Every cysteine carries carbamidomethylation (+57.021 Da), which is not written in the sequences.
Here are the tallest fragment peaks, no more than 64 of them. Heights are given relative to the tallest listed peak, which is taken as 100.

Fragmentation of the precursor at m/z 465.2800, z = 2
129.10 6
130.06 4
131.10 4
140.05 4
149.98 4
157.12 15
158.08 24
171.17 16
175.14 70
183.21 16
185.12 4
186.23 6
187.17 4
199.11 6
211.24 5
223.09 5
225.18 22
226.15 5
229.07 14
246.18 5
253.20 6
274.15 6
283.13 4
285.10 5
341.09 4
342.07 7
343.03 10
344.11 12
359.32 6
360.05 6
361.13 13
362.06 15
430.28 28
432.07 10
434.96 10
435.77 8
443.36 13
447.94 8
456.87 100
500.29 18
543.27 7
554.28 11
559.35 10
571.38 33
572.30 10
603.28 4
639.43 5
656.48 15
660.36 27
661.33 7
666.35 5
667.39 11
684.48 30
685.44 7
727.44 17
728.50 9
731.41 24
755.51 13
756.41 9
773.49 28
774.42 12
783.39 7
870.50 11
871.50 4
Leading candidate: RLTEALAR - secure
Modified residues: none | Elemental formula: C39H72N14O12 | Share of listed intensity explained: 51% | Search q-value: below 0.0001 | Protein match: Ribonuclease E (rne, A0R152) | Residues: 754-761 | Protein's organism: Mycolicibacterium smegmatis | Measured neutral mass: 928.545 Da | Residues whose order the peaks leave open: none
Peak annotations:
- a(1), 129.10
- y(1)-H2O, 157.12
- y(1)-NH3, 158.08
- y(1), 175.14
- y(2)-NH3, 229.07
- y(2), 246.18
- b(2)-NH3, 253.20
- y(3), 359.32
- y(4), 430.28
- b(4), 500.29
- b(5)-NH3, 554.28
- y(5), 559.35
- b(5), 571.38
- b(5) 13C, 572.30
- a(6), 656.48
- y(6), 660.36
- y(6) 13C, 661.33
- b(6)-H2O, 666.35
- b(6)-NH3, 667.39
- b(6), 684.48
- b(6) 13C, 685.44
- a(7), 727.44
- b(7), 755.51
- y(7), 773.49
- y(7) 13C, 774.42

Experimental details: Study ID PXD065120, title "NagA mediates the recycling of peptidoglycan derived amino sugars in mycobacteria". The sample derives from Mycolicibacterium smegmatis. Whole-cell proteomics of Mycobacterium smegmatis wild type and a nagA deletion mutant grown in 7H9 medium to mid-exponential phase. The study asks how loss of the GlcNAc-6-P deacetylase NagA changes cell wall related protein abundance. Sample details: material: whole cells; medium: Middlebrook 7H9; time: mid-exponential phase (OD600 0.8); genotype: nagA deletion mutant. Protein cleavage by trypsin. Recorded on Orbitrap Fusion. Expect fragment mass errors of up to 0.5 m/z.